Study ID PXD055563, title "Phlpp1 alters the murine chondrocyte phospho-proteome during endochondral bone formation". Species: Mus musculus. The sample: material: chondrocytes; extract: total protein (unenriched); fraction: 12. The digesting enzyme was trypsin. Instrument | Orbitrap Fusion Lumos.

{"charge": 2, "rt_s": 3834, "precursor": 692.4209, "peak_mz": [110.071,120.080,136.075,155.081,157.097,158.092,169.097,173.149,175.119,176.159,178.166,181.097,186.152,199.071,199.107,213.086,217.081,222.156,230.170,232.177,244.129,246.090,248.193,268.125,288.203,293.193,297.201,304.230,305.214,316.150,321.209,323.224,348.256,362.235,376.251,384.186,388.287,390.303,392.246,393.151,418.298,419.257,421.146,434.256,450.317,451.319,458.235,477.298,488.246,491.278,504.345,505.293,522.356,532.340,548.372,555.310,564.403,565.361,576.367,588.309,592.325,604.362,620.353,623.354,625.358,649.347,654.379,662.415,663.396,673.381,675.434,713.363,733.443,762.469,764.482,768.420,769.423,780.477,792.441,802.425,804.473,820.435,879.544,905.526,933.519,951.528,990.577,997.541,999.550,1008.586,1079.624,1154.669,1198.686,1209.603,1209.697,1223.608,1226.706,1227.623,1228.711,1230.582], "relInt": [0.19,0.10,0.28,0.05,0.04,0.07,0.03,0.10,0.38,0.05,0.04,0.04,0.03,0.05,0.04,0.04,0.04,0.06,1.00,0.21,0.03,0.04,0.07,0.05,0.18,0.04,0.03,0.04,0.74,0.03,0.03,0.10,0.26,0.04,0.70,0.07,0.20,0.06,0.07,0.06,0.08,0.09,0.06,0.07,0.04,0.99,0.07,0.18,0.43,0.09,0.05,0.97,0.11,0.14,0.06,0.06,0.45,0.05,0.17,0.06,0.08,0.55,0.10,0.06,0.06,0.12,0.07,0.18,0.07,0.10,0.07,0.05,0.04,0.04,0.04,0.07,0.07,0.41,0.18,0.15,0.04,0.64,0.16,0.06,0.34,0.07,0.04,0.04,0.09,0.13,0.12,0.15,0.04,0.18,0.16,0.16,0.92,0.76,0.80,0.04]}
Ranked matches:
1. (+304.21)-AEVSELK(+304.21): strong
Molecular formula: C49[13C]14H108N10[15N]4O19; Theoretical neutral mass: 1382.8266 Da; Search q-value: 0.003; Neutral mass: 1382.827 Da; Stretches of unproven order: S4-E5
What each peak is: 305.21 whole tag, 316.15 internal EVS, 348.26 a1, 376.25 b1, 451.32 y1, 477.30 a2, 505.29 b2, 564.40 y2, 576.37 a3, 604.36 b3, 673.38 b4-18, 675.43 y3-18, 762.47 y4-18, 780.48 y4, 792.44 a5, 802.43 b5-18, 820.44 b5, 879.54 y5, 905.53 a6, 933.52 b6, 990.58 y6-18, 1008.59 y6